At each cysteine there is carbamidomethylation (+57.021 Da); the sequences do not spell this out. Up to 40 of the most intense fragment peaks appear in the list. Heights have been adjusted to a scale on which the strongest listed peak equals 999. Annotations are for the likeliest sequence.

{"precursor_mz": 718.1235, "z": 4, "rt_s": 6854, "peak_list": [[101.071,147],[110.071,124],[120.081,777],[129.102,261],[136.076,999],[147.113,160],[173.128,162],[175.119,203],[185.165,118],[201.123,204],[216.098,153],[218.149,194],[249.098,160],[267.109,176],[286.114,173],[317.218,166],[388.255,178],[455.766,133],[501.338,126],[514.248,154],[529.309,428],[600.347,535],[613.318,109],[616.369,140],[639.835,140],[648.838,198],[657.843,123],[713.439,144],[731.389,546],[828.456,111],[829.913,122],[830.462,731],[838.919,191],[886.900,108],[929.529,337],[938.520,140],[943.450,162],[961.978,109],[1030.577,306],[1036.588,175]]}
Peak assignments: 147.113 [y1], 218.149 [y2], 317.218 [y3], 388.255 [y4], 501.338 [y5], 616.369 [y6], 731.389 [y7], 830.462 [y8], 929.529 [y9], 1030.577 [y10], 938.520 [b8], 657.843 [b12^2], 838.919 [b15^2], 129.102 [y1-H2O], 201.123 [y2-NH3], 648.838 [b12-H2O^2], 829.913 [b15-H2O^2], 961.978 [b17-H2O^2], 216.098 [SQ internal], 101.071 [imm(Q)], 110.071 [imm(H)], 120.081 [imm(F)], 136.076 [imm(Y)]
Suggested sequence: GKQIHNFISTSTFSQYTVVDDIAVAK
Confidence: 99%
PTMs: none
Theoretical neutral mass: 2868.4658 Da
Explained intensity: 67%
Bond coverage: 13 of 25
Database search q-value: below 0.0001

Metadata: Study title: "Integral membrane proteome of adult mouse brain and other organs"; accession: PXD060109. Source organism: Mus musculus. Recorded for this sample: genotype: wild type; material: bladder; extract: integral membrane fraction (carbonate-extracted); time: adult. The protein sample was treated with trypsin for digestion.